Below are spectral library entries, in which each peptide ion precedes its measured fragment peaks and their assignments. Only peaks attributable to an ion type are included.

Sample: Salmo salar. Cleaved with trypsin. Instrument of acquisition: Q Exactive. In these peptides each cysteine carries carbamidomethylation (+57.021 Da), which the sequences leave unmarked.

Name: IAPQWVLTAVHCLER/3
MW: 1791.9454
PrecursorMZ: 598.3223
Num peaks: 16
157.133 37 a2+
175.118 52 y1+
286.154 21 y2-H2O+
304.166 16 y2+
357.670 50 y5++
442.723 10 y7++
493.243 39 y8++
511.265 18 PQWV internal
577.273 64 y4+
692.356 16 y11++
714.334 76 y5+
796.386 21 y6-NH3+
813.406 42 y6+
884.437 48 y7+
985.482 100 y8+
1098.563 73 y9+
ID confidence: confident